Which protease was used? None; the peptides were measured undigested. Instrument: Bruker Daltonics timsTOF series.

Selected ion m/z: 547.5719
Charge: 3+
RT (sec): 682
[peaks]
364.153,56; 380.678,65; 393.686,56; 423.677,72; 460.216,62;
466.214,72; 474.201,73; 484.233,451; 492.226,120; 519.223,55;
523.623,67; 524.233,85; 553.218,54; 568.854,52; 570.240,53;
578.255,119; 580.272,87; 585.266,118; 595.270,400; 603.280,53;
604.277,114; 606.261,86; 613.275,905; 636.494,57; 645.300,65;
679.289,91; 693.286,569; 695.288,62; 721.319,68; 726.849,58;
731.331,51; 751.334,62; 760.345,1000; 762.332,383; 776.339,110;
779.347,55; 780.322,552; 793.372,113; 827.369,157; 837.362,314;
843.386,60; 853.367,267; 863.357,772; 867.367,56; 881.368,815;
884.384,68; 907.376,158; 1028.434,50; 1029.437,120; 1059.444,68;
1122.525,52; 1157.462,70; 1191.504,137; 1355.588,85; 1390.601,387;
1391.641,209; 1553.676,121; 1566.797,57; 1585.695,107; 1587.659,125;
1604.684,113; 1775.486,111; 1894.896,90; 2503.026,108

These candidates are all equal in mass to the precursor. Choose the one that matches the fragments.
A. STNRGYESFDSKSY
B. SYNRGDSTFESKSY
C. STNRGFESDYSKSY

Answer: B (SYNRGDSTFESKSY).

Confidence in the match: 99%
Interpreted peaks: 380.678 = y6++, 466.214 = y4-H2O, 484.233 = y4, 570.240 = b10-H2O++, 578.255 = b5, 595.270 = y5-H2O, 613.275 = y5, 693.286 = b6, 721.319 = b13-H2O++, 760.345 = y6, 780.322 = b7, 843.386 = y7-H2O, 853.367 = a8, 863.357 = b8-H2O, 881.368 = b8, 1028.434 = b9, 1157.462 = b10, 1355.588 = b12-NH3, 1390.601 = y12, 1553.676 = y13